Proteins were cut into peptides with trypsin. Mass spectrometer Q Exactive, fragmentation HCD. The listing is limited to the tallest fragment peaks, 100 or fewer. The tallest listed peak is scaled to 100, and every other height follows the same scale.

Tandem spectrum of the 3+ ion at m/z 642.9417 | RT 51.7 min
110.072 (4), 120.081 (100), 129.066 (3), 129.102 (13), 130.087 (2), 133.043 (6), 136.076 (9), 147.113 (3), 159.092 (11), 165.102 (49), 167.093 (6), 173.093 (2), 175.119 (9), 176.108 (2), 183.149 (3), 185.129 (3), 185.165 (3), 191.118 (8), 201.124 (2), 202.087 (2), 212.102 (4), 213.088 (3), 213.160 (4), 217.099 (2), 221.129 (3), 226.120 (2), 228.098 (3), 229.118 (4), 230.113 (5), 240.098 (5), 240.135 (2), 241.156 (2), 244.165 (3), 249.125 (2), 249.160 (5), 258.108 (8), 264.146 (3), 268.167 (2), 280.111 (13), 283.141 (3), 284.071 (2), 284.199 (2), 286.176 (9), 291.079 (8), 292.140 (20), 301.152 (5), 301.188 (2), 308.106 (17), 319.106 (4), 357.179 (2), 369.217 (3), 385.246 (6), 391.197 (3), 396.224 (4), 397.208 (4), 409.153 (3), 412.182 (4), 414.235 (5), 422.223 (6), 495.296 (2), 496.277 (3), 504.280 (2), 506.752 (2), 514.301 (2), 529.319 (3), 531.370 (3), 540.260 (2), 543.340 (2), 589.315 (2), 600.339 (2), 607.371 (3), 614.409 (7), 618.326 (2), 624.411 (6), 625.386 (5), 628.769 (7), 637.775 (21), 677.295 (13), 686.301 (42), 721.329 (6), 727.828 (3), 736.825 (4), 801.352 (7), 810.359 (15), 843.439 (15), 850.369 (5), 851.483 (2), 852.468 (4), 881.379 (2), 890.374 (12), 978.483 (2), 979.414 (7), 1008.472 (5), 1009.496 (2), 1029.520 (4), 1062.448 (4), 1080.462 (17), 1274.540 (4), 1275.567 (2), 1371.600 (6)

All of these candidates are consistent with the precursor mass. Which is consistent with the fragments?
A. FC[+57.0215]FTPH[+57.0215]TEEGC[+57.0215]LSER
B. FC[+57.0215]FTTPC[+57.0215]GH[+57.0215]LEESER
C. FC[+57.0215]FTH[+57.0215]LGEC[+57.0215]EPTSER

It is A, FC[+57.0215]FTPH[+57.0215]TEEGC[+57.0215]LSER.

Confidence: 0.90
Peak labels: immonium F 120.081, y11++ 686.301, y10++ 637.775, int PH[+57.0215] 292.140, b2 308.106, y9 1080.462, y13++ 810.359, y11-H2O++ 677.295, a2 280.111, y14++ 890.374, y1 175.119, y10-H2O++ 628.769, y8 979.414, y13-H2O++ 801.352, immonium C(cam) 133.043, y11 1371.600, y6 721.329, y7 850.369, y12++ 736.825, y10 1274.540, immonium H 110.072, y9-H2O 1062.448, int C[+57.0215]FT 409.153, y3 391.197, int PH[+57.0215]-CO 264.146, int FT-CO 221.129, int FT 249.125, int LS 201.124, int FTPH[+57.0215] 540.260, y4 504.280